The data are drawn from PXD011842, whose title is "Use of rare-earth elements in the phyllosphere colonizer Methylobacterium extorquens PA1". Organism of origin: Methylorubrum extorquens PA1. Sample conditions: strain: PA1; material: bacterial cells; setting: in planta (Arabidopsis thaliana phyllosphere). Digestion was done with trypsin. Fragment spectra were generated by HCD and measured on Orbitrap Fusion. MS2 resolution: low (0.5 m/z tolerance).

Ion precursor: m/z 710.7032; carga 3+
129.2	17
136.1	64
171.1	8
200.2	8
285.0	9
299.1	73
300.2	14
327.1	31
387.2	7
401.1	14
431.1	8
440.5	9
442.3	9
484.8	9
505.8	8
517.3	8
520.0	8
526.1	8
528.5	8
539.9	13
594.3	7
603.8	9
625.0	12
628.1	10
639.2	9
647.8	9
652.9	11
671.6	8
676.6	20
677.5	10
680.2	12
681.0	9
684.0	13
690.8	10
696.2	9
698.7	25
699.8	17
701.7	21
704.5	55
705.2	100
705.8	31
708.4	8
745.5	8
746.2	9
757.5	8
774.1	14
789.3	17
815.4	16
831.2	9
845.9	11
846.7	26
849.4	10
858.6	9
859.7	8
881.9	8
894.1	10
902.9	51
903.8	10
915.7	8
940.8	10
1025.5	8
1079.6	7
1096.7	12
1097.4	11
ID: YYLNGIYFHTLEVEGALK
Confidence: strong, 90%
Modified residues: none
Calculated monoisotopic mass: 2129.0833 Da
Matched intensity: 29%
Cleavages seen: 7 of 17
Neutral mass: 2129.088 Da
Peak annotations:
129.2	17 <unknown>
136.1	64 <immonium Y>
171.1	8 <unknown>
200.2	8 <unknown>
285.0	9 <unknown>
299.1	73 <a2>
300.2	14 <unknown>
327.1	31 <b2>
387.2	7 <unknown>
401.1	14 <unknown>
431.1	8 <unknown>
440.5	9 <unknown>
442.3	9 <unknown>
484.8	9 <unknown>
505.8	8 <unknown>
517.3	8 <y5>
520.0	8 <unknown>
526.1	8 <unknown>
528.5	8 <unknown>
539.9	13 <unknown>
594.3	7 <b5-NH3>
603.8	9 <unknown>
625.0	12 <unknown>
628.1	10 <unknown>
639.2	9 <unknown>
647.8	9 <unknown>
652.9	11 <unknown>
671.6	8 <unknown>
676.6	20 <unknown>
677.5	10 <unknown>
680.2	12 <unknown>
681.0	9 <unknown>
684.0	13 <unknown>
690.8	10 <unknown>
696.2	9 <unknown>
698.7	25 <unknown>
699.8	17 <unknown>
701.7	21 <unknown>
704.5	55 <unknown>
705.2	100 <unknown>
705.8	31 <unknown>
708.4	8 <unknown>
745.5	8 <y7>
746.2	9 <unknown>
757.5	8 <unknown>
774.1	14 <unknown>
789.3	17 <y14++>
815.4	16 <unknown>
831.2	9 <unknown>
845.9	11 <y15++>
846.7	26 <unknown>
849.4	10 <unknown>
858.6	9 <y8>
859.7	8 <unknown>
881.9	8 <unknown>
894.1	10 <unknown>
902.9	51 <y16++>
903.8	10 <unknown>
915.7	8 <unknown>
940.8	10 <unknown>
1025.5	8 <unknown>
1079.6	7 <y10-NH3>
1096.7	12 <y10>
1097.4	11 <unknown>